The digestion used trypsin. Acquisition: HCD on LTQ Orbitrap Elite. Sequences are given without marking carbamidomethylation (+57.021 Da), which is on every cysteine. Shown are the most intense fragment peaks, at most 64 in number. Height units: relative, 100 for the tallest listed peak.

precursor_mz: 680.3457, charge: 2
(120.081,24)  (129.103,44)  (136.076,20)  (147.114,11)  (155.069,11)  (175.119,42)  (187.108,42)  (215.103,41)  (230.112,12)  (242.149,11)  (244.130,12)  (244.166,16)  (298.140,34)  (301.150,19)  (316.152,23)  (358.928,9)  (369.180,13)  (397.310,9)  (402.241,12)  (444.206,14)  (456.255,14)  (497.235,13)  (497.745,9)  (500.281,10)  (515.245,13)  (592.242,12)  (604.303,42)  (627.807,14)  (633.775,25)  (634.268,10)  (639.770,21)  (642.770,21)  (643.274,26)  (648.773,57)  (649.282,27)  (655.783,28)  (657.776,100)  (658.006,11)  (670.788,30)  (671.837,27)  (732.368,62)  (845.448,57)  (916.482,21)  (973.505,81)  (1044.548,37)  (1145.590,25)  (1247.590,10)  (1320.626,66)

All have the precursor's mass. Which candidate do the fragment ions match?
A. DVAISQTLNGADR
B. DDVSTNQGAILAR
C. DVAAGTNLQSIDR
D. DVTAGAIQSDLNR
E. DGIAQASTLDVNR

Option D.

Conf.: 0.99
Peak identities: 175.119 is y1, 402.241 is y3, 604.303 is y5, 732.368 is y6, 845.448 is y7, 916.482 is y8, 973.505 is y9, 1044.548 is y10, 1145.590 is y11, 215.103 is b2, 316.152 is b3, 444.206 is b5, 515.245 is b6, 298.140 is b3-18, 369.180 is b4-18, 497.235 is b6-18, 187.108 is a2, 671.837 is precursor-17^2, 230.112 is internal-TAG, 242.149 is internal-IQ, 301.150 is internal-TAGA